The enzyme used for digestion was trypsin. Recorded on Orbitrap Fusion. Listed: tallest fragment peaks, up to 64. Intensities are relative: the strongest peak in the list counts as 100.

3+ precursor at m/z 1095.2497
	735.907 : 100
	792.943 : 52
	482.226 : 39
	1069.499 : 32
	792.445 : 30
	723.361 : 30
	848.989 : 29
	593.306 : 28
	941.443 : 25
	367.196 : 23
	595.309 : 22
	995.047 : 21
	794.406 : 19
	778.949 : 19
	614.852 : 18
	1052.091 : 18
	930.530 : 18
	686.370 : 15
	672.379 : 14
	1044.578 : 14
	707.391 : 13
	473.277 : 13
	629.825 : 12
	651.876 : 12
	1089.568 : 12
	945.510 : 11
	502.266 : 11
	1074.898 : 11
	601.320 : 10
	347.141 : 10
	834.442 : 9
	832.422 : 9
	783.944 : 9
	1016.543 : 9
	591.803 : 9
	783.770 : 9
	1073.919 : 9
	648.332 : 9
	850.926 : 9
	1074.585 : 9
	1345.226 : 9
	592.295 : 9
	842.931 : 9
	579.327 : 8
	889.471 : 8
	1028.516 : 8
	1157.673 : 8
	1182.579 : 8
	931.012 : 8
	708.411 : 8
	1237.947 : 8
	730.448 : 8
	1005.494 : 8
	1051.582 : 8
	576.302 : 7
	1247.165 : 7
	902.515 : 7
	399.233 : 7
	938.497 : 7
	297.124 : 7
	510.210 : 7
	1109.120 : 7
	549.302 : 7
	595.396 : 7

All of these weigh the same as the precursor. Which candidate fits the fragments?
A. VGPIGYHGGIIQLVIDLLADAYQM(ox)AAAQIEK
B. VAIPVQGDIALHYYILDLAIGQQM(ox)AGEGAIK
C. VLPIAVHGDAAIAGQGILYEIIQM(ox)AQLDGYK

VLPIAVHGDAAIAGQGILYEIIQM(ox)AQLDGYK, candidate C.

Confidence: firm
What each peak is:
367.196,y3
482.226,y4
595.309,y5
723.361,y6
794.406,y7
941.443,y8
1069.499,y9
1182.579,y10
591.803,y10 2+
648.332,y11 2+
850.926,y14 2+
1028.516,y18 2+
730.448,b7
902.515,b9
1044.578,b11
1157.673,b12
579.327,b12 2+
614.852,b13 2+
707.391,b15 2+
735.907,b16 2+
792.445,b17 2+
848.989,b18 2+
930.530,b19 2+
995.047,b20 2+
1051.582,b21 2+
1345.226,b26 2+
1005.494,y9-CH4SO
783.944,b17-NH3 2+
1073.919,precursor-CH4SO 3+
1089.568,precursor-NH3 3+
502.266,internal IIQM(ox)
792.943,b17 2+ isotope
1052.091,b21 2+ isotope